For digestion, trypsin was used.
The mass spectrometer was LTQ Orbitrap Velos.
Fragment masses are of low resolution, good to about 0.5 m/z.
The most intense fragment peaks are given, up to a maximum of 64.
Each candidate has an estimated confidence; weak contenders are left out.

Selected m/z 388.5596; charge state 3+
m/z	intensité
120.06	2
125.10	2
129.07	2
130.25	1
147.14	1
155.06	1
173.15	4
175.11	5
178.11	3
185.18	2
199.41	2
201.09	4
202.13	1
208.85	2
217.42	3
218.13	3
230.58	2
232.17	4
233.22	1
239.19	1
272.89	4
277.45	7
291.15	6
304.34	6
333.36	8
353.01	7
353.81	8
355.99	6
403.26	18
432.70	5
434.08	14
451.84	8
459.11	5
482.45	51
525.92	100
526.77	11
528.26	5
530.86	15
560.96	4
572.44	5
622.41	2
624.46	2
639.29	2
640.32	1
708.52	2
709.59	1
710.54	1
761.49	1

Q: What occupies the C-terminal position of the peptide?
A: R (arginine).

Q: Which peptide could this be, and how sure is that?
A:
  LSVRPAHVER, probability 99%

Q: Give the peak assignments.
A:
* 173.15 = a2
* 175.11 = y1
* 201.09 = b2
* 277.45 = b5 2+
* 403.26 = y3
* 432.70 = y7 2+
* 482.45 = y8 2+
* 525.92 = y9 2+
* 624.46 = b6
* 708.52 = y6
* 709.59 = y6 isotope
* 761.49 = b7

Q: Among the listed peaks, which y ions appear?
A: y1, y3, y6, y7, y8 and y9.

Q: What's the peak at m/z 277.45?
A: m/z 277.45 is b5 2+: the first 5 residues (LSVRP), charge 2+.